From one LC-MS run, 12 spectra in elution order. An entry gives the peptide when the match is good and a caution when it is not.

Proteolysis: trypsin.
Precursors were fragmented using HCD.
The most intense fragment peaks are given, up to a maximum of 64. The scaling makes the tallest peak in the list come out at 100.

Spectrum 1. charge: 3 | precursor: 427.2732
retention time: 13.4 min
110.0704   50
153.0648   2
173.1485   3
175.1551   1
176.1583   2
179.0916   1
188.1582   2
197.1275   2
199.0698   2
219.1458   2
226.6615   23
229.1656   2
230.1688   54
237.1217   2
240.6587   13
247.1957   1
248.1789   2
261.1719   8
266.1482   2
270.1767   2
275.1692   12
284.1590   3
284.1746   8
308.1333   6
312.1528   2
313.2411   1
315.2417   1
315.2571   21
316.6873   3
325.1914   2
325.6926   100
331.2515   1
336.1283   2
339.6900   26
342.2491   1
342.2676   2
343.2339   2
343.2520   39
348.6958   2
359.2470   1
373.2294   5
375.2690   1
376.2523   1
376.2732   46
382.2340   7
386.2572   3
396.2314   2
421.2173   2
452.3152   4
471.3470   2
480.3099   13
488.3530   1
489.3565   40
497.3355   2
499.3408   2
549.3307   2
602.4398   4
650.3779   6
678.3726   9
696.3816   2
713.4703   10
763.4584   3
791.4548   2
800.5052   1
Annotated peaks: y1 +K(tmt) (376.2732); y2 +L (489.3565); y3 +I (602.4398); y4 +E(-h2o) (713.4703); y5 +S (800.5052); b1 +(tmt)-I (343.2520); b2 +H (480.3099); b2++ (240.6587); b3++ +S (284.1746); b4 +E(-h2o) (678.3726); b4++ (339.6900); b5 +I (791.4548); b5++ (396.2314); y1-NH3 (359.2470); y2-H2O (471.3470); b3-H2O (549.3307); b3-H2O++ (275.1692); a1 (315.2571); a2 (452.3152); a4 (650.3779); a5 (763.4584); int. SE(-h2o) (199.0698); int. SE(-h2o)I (312.1528); int. HSE(-h2o) (336.1283); immonium H (110.0704); cleaved tag (230.1688)
Shortlist:
#1 (tmt)-IHSE(-h2o)ILK(tmt) | 60%
#2 (tmt)-IHS(-h2o)EILK(tmt) | 30%
The doubt is over which residue is modified.

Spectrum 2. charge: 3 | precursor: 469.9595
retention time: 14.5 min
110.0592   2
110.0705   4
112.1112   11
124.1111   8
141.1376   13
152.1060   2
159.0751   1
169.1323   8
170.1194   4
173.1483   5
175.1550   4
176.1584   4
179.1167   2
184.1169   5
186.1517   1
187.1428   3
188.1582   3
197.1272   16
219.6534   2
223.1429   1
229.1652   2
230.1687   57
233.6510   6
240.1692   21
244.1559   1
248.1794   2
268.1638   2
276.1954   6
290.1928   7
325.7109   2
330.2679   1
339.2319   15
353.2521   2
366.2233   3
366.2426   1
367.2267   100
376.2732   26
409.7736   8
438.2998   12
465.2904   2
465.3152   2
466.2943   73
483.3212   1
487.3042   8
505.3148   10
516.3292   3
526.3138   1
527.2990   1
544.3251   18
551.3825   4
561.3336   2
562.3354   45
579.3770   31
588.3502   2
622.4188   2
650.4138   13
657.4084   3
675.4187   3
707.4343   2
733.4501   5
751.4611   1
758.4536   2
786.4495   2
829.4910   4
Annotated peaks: y1 +K(tmt) (376.2732); y2 +E(-h2o) (487.3042); y2++ (244.1559); y3 +G (544.3251); y4 +L (657.4084); y5 +T (758.4536); y6 +A (829.4910); b1 +(tmt)-H (367.2267); b1++ (184.1169); b2 +V (466.2943); b2++ (233.6510); b3 +L (579.3770); b3++ (290.1928); b4 +A (650.4138); b4++ (325.7109); b5 +T (751.4611); y3-H2O (526.3138); y3-NH3 (527.2990); b5-H2O (733.4501); a1 (339.2319); a2 (438.2998); a3 (551.3825); a4 (622.4188); immonium H (110.0705); cleaved tag (230.1687)
Shortlist:
#1 (tmt)-HVLATLGE(-h2o)K(tmt) | 50%
#2 (tmt)-HVLAT(-h2o)LGEK(tmt) | 20%
The doubt is over which residue is modified.

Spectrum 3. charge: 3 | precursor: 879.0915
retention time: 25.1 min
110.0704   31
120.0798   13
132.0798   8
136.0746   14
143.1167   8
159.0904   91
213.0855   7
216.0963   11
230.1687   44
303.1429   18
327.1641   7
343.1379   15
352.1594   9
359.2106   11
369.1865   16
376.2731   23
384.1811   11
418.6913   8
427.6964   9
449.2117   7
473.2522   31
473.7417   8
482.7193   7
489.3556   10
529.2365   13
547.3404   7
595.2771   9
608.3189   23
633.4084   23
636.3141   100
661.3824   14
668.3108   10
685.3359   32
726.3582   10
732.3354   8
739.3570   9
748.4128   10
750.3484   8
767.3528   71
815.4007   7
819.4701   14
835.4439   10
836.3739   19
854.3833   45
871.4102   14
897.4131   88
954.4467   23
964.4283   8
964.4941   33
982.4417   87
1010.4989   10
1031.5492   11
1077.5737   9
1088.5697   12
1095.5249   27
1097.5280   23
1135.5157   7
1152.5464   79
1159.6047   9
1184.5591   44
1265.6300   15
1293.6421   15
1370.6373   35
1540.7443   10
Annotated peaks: y2 +HF (303.1429); y4 +PE (529.2365); y5 +R (685.3359); y7 +PD (897.4131); y7++ (449.2117); y8 +I (1010.4989); y9 +S (1097.5280); y10 +S (1184.5591); y11 +W (1370.6373); y13 +GI (1540.7443); b1 +(tmt)-E (359.2106); b2 +N (473.2522); b3 +Y (636.3141); b4 +M (767.3528); b5 +S (854.3833); b6 +Q (982.4417); b7 +L (1095.5249); b8 +G (1152.5464); b9 +I (1265.6300); y5-NH3 (668.3108); b5-H2O (836.3739); b6-H2O (964.4283); b8-NH3 (1135.5157); a3 (608.3189); a4 (739.3570); a6 (954.4467); int. PD (213.0855); int. SQ (216.0963); int. PDR (369.1865); int. PDRPE (595.2771); int. PDRPEH (732.3354); immonium H (110.0704); immonium F (120.0798); immonium Y (136.0746); immonium W (159.0904); cleaved tag (230.1687)
Shortlist:
#1 (tmt)-ENYMSQLGIWSSIPDRPEHF | 99%
Elemental formula: C116[13C]4H176N29[15N]O35S

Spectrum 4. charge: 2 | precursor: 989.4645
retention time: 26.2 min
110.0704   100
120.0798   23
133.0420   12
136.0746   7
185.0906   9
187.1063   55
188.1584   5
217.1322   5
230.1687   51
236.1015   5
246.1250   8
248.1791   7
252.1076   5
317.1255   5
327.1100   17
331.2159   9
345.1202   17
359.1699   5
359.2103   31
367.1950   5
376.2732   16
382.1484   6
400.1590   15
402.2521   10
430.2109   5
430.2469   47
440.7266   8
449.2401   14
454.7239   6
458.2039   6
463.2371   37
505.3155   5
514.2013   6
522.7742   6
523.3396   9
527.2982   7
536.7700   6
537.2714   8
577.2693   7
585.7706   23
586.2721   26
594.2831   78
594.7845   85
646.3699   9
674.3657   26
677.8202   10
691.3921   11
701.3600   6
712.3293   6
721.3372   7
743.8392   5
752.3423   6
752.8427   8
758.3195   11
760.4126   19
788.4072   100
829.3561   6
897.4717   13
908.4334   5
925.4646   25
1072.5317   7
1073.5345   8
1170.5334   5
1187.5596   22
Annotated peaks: y2 +PA (187.1063); b1 +(tmt)-E (359.2103); b2 +A (430.2469); b3 +P (527.2982); b4 +F (674.3657); b5 +N (788.4072); b6 +H (925.4646); b7 +F (1072.5317); b7++ (536.7700); b8 +D (1187.5596); b8++ (594.2831); b6-NH3 (908.4334); b8-NH3 (1170.5334); b8-NH3++ (585.7706); a1 (331.2159); a2 (402.2521); a4 (646.3699); a5 (760.4126); a6 (897.4717); int. PS (185.0906); int. NH (252.1076); int. PSC(cam)-H2O (327.1100); int. PSC(cam) (345.1202); int. PFN (359.1699); int. HFD (400.1590); int. PSC(cam)L (458.2039); int. NHFD (514.2013); int. PFNHFD (758.3195); immonium H (110.0704); immonium F (120.0798); immonium C(cam) (133.0420); cleaved tag (230.1687); b7++ isotope (537.2714); b8-NH3++ isotope (586.2721); b8++ isotope (594.7845); b7 isotope (1073.5345)
Shortlist:
#1 (tmt)-EAPFNHFDPSC(cam)LFPA | 99%
Elemental formula: C89[13C]4H129N20[15N]O25S

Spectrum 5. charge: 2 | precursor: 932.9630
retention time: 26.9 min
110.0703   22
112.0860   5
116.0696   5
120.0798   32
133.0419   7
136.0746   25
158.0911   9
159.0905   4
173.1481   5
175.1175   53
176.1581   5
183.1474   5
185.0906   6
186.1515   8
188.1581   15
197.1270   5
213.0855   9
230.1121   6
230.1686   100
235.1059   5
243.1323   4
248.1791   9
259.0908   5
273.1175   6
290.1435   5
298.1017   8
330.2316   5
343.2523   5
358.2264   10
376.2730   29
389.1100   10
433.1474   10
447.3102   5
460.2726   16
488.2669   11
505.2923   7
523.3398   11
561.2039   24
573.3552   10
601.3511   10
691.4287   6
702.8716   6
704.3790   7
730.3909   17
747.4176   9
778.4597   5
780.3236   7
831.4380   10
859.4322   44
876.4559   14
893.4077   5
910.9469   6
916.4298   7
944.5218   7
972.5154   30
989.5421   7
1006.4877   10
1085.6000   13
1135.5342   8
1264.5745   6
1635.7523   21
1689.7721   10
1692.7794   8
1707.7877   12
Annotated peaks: nothing assigned
Shortlist: unknown

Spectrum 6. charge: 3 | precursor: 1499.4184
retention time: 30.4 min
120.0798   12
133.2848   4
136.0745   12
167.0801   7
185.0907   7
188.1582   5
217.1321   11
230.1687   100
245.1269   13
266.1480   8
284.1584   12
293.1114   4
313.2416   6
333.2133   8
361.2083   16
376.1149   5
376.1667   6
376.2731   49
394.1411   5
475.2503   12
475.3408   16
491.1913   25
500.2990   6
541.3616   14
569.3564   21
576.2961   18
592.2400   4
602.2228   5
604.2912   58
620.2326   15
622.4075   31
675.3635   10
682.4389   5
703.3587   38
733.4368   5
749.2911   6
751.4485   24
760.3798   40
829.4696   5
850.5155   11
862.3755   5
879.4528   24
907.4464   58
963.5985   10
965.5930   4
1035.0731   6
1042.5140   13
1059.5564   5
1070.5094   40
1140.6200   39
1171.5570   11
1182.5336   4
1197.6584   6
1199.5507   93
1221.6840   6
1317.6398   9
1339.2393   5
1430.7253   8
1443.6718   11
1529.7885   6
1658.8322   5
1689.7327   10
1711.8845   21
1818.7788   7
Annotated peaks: y1 +K(tmt) (376.2731); y2 +V (475.3408); y3 +F (622.4075); y4 +E (751.4485); y5 +V (850.5155); y6 +L (963.5985); y8 +EE (1221.6840); y12 (1711.8845); y13++ +K(tmt) (1035.0731); y15++ +PN (1140.6200); b1 +(tmt)-M (361.2083); b2 +N (475.2503); b3 +E (604.2912); b4 +V (703.3587); b5 +G (760.3798); b6 +F (907.4464); b7 +Y (1070.5094); b8 +E (1199.5507); b10 +PF (1443.6718); b12 +MD (1689.7327); b13 +E (1818.7788); y4-H2O (733.4368); b8-NH3 (1182.5336); a1 (333.2133); a3 (576.2961); a4 (675.3635); a6 (879.4528); a7 (1042.5140); a8 (1171.5570); int. PS-H2O (167.0801); int. PS (185.0907); int. PF-CO (217.1321); int. PF (245.1269); int. PSV-H2O (266.1480); int. PSV (284.1584); int. YE (293.1114); int. MDE (376.1149); int. PFM (376.1667); int. FMD (394.1411); int. PFMD (491.1913); int. PNK(tmt) (569.3564); int. PFMDE (620.2326); int. IPNK(tmt) (682.4389); int. PYTEEE (749.2911); int. PNK(tmt)PY (829.4696); immonium F (120.0798); immonium Y (136.0745); cleaved tag (230.1687)
Shortlist:
#1 (tmt)-MNEVGFYEPFMDEPSVIPNK(tmt)PYTEEELVEFVK(tmt) via the M+2 peak | 75%
#2 (tmt)-MNEVGFYEPFMDEPSVIPN(deam)K(tmt)PYTEEELVEFVK(tmt) via the M+1 peak | 20%
The extra dalton could be deamidation or an isotope peak.

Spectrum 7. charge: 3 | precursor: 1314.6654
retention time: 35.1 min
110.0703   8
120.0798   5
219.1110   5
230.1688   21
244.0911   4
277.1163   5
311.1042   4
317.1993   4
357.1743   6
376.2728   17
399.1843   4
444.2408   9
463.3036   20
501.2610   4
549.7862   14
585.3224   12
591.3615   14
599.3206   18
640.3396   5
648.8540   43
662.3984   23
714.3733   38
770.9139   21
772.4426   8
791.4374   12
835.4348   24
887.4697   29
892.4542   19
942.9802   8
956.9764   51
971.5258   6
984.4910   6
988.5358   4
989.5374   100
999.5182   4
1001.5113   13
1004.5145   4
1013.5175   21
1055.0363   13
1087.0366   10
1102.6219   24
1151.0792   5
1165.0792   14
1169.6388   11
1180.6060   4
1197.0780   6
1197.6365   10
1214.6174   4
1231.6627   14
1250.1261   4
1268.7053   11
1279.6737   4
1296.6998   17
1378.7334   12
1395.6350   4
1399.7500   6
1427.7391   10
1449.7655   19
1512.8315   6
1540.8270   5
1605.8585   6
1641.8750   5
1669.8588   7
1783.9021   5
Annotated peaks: y1 +K(tmt) (376.2728); y2 +S (463.3036); y3 +Q (591.3615); y4 +A (662.3984); y5 +E (791.4374); y7 +PT (989.5374); y8 +L (1102.6219); y9 +E (1231.6627); y10 +F (1378.7334); y11 +A (1449.7655); y13 +GV (1605.8585); b1 +(tmt)-S (317.1993); b5 (772.4426); b6 +D (887.4697); b6++ (444.2408); b7 +N (1001.5113); b7++ (501.2610); b8++ +P (549.7862); b9 +V (1197.6365); b9++ (599.3206); b10 +V (1296.6998); b10++ (648.8540); b11 +M (1427.7391); b11++ (714.3733); b12 +L (1540.8270); b12++ (770.9139); b13 +E (1669.8588); b13++ (835.4348); b14 +N (1783.9021); b14++ (892.4542); b15++ +E (956.9764); b16++ +L (1013.5175); b17++ +M(ox) (1087.0366); b19++ +YG (1197.0780); y7-H2O (971.5258); b7-NH3 (984.4910); b9-NH3 (1180.6060); b10-NH3 (1279.6737); b10-NH3++ (640.3396); b16-H2O++ (1004.5145); a9 (1169.6388); a10 (1268.7053); a11 (1399.7500); a12 (1512.8315); a13 (1641.8750); int. AF (219.1110); int. EN (244.0911); int. FE (277.1163); int. M(ox)Y (311.1042); int. LEN (357.1743); int. PTEA (399.1843); immonium F (120.0798); cleaved tag (230.1688)
Shortlist:
#1 (tmt)-SAIRDDNPVVMLENELM(ox)YGVAFELPTEAQSK(tmt) via the M+1 peak | 99%
Elemental formula: C167[13C]8H280N40[15N]2O56S2

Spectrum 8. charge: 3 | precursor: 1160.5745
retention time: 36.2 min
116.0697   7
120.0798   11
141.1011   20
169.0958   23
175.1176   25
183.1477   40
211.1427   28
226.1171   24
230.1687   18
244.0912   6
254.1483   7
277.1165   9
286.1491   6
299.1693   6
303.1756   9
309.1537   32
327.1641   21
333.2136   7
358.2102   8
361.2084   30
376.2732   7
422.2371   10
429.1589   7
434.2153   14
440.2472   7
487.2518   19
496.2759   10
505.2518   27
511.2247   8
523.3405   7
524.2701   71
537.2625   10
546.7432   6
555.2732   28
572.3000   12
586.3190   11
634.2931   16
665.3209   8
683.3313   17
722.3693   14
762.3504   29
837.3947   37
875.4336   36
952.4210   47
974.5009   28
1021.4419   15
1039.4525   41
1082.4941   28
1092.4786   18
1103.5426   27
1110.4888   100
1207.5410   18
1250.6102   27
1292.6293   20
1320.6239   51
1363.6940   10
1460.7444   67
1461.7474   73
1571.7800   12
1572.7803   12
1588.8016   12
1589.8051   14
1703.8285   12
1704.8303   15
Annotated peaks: y1 +R (175.1176); y2 +Q (303.1756); y3 +M (434.2153); y4 +A (505.2518); y5 +E (634.2931); y6 +Q (762.3504); y7 +I (875.4336); y8 +V (974.5009); y9 +E (1103.5426); y10 +F (1250.6102); y11 +L (1363.6940); y12 +P (1460.7444); y13 +Q (1588.8016); y14 +D (1703.8285); b1 +(tmt)-M (361.2084); b2 +Y (524.2701); b4 +PT (722.3693); b5 +D (837.3947); b6 +D (952.4210); b7 +S (1039.4525); b8 +A (1110.4888); b9 +P (1207.5410); b10 +L (1320.6239); y2-NH3 (286.1491); y13-NH3 (1571.7800); b7-H2O (1021.4419); b8-H2O (1092.4786); a1 (333.2136); a2 (496.2759); a8 (1082.4941); a10 (1292.6293); int. AP-CO (141.1011); int. AP (169.0958); int. PL-CO (183.1477); int. PL (211.1427); int. QP (226.1171); int. DQ (244.0912); int. FE (277.1165); int. PLF (358.2102); int. PTDD (429.1589); int. PLFE (487.2518); int. PLFEV (586.3190); immonium F (120.0798); cleaved tag (230.1687); y12 isotope (1461.7474); y13-NH3 isotope (1572.7803); y13 isotope (1589.8051); y14 isotope (1704.8303)
Shortlist:
#1 (tmt)-MYPTDDSAPLP(ox)AGTLDQPLFEVIQEAMQR via the M+1 peak | 90%
Elemental formula: C150[13C]4H241N36[15N]O50S2

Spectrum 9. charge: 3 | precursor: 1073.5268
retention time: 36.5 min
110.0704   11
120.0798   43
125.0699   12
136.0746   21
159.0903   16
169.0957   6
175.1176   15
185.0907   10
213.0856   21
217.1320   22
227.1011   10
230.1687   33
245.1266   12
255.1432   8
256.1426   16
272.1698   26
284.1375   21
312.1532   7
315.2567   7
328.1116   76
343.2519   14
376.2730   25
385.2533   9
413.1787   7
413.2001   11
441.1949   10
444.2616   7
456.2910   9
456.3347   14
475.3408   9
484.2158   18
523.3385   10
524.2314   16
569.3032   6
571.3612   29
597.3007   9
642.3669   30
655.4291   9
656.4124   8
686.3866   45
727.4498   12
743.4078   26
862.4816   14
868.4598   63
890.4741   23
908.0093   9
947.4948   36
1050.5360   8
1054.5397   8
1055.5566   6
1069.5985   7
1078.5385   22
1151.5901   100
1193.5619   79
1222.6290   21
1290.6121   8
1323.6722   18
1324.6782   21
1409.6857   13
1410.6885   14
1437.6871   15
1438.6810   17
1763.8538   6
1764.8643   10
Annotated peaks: y1 +R (175.1176); y2 +P (272.1698); y3 +L (385.2533); y4 +A (456.2910); y5 +W (642.3669); y7 +PE (868.4598); y8 +W (1054.5397); y9 +P (1151.5901); y10 +A (1222.6290); y11 +T (1323.6722); b1 +(tmt)-L (343.2519); b2 +L (456.3347); b3 +D (571.3612); b4 +D (686.3866); b5 +G (743.4078); b6 +F (890.4741); b7 +G (947.4948); b8 +M (1078.5385); b9 +D (1193.5619); b10 +P (1290.6121); b11 +F (1437.6871); y2-NH3 (255.1432); a1 (315.2567); a6 (862.4816); a8 (1050.5360); a11 (1409.6857); int. AP (169.0957); int. DP-CO (185.0907); int. DP (213.0856); int. PF-CO (217.1320); int. PE (227.1011); int. PF (245.1266); int. PW-CO (256.1426); int. PW (284.1375); int. WPE (413.1787); int. PEWA (484.2158); int. PEWAL (597.3007); immonium F (120.0798); immonium W (159.0903); cleaved tag (230.1687); y11 isotope (1324.6782); a11 isotope (1410.6885); b11 isotope (1438.6810)
Shortlist:
#1 (tmt)-LLDDGFGMDPFP(ox)DDLTAPWPEWALPR via the M+2 peak | 75%
#2 (tmt)-LLDDGFGMDP(ox)FPDDLTAPWPEWALPR via the M+2 peak | 10%
The doubt is over which residue is modified.

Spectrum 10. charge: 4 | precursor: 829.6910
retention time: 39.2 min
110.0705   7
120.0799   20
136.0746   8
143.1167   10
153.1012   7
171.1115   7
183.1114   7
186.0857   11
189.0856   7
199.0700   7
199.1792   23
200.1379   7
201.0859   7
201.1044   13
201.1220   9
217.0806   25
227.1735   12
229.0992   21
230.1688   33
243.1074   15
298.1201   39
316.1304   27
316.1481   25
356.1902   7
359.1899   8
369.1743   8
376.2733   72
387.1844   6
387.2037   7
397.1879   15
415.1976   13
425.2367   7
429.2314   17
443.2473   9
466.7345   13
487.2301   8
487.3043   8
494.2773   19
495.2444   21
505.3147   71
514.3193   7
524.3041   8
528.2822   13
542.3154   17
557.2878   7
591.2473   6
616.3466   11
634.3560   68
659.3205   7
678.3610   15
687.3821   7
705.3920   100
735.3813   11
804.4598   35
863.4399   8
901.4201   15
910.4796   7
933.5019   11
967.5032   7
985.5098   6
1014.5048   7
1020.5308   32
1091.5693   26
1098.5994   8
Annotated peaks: y1 +K(tmt) (376.2733); y2 +E (505.3147); y3 +E (634.3560); y4 +A (705.3920); y5 +V (804.4598); y6 +E (933.5019); y7 +S (1020.5308); y8 +A (1091.5693); b2 +LI (227.1735); b4 +SE (443.2473); b5 +V (542.3154); b11 (1098.5994); y2-H2O (487.3043); y3-H2O (616.3466); y4-H2O (687.3821); b4-H2O (425.2367); b5-H2O (524.3041); b9-H2O (910.4796); a2 (199.1792); a5 (514.3193); int. IG-CO (143.1167); int. IG (171.1115); int. IS-H2O (183.1114); int. AN (186.0857); int. SE-CO (189.0856); int. SE-H2O (199.0700); int. AE (201.0859); int. PM-CO (201.1044); int. IS (201.1220); int. SE (217.0806); int. PM (229.0992); int. GAN (243.1074); int. PMS-H2O (298.1201); int. PMS (316.1304); int. SEV (316.1481); int. GANI (356.1902); int. IGES (387.1844); int. PMSV (415.1976); int. ISEV (429.2314); int. PMSVL (528.2822); int. PMSVLM (659.3205); cleaved tag (230.1688)
Shortlist:
#1 LISEVIGESLGIPMSVLMGANIASEVAEEK(tmt) | 90%
Elemental formula: C142[13C]4H248N33[15N]O48S2

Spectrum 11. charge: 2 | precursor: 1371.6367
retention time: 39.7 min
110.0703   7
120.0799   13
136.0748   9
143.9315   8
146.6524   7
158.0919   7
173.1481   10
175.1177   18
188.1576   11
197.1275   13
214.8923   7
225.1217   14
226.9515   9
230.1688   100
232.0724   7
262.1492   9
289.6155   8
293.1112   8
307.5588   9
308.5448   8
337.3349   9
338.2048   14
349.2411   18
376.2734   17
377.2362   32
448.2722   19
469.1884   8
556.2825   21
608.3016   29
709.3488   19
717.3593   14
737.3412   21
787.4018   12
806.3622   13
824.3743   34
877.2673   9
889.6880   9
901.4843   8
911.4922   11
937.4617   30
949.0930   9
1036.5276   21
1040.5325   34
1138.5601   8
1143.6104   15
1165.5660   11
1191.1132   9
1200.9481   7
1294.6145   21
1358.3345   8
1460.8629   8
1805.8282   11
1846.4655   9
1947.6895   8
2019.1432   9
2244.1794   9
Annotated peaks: y1 +R (175.1177); y2 +S (262.1492); y4 +FF (556.2825); y7 +LIE (911.4922); y8 +E (1040.5325); b1 +(tmt)-F (377.2362); b2 +A (448.2722); b3 +C(cam) (608.3016); b4 +E (737.3412); b5 +S (824.3743); b6 +I (937.4617); b7 +V (1036.5276); b8 +E (1165.5660); b9 +E (1294.6145); y1-NH3 (158.0919); b5-H2O (806.3622); a1 (349.2411); a4 (709.3488); int. AC(cam) (232.0724); int. EY (293.1112); immonium F (120.0799); immonium Y (136.0748); cleaved tag (230.1688)
Shortlist:
#1 (tmt)-FAC(cam)ESIVEEYEDELIEFFSR via the M+1 peak | 99%
Elemental formula: C121[13C]4H182N25[15N]O41S

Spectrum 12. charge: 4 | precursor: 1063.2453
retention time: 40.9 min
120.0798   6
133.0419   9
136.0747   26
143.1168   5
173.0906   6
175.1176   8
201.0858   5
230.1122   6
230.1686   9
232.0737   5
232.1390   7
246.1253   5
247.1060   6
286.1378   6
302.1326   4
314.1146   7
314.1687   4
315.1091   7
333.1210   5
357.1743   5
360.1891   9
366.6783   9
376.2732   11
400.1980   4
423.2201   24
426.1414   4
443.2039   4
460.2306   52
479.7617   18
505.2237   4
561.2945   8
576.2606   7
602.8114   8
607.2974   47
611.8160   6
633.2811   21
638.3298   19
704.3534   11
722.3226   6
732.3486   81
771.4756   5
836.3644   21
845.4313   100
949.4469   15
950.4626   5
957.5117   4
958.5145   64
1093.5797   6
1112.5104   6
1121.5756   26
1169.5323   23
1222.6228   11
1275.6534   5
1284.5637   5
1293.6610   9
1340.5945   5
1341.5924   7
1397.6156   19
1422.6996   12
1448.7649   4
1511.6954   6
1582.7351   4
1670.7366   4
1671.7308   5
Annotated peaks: y1 +R (175.1176); y2 +G (232.1390); y4 +PM (460.2306); y5 +F (607.2974); y6 +D (722.3226); y7 +N (836.3644); y8 +I (949.4469); y9 +Y (1112.5104); y10 +G (1169.5323); y11 +N(deam) (1284.5637); y14 +LGG (1511.6954); b2 +(tmt)-DC(cam) (505.2237); b3 +A (576.2606); b4 +G (633.2811); b5 +V (732.3486); b6 +I (845.4313); b7 +L (958.5145); b8 +Y (1121.5756); b9 +T (1222.6228); b10 +A (1293.6610); b11 +E (1422.6996); b12 +C(cam) (1582.7351); y4-NH3 (443.2039); b10-H2O (1275.6534); a5 (704.3534); a8 (1093.5797); int. TA (173.0906); int. AE (201.0858); int. TQ (230.1122); int. C(cam)A (232.0737); int. LDG (286.1378); int. TAE (302.1326); int. C(cam)AT-H2O (315.1091); int. C(cam)AT (333.1210); int. ALDG (357.1743); immonium F (120.0798); immonium C(cam) (133.0419); immonium Y (136.0747); cleaved tag (230.1686)
Shortlist:
#1 (tmt)-DC(cam)AGVILYTAEC(cam)ATQVALDGIQC(cam)LGGN(deam)GYINDFPMGR | 20%
#2 (tmt)-DC(cam)AGVILYTAEC(cam)ATQ(deam)VALDGIQC(cam)LGGNGYINDFPMGR | 15%
#3 (tmt)-DC(cam)AGVILYTAEC(cam)ATQVALDGIQ(deam)C(cam)LGGNGYINDFPMGR | 15%
#4 (tmt)-DC(cam)AGVILYTAEC(cam)ATQVALDGIQC(cam)LGGNGYINDFPMGR via the M+1 peak | 5%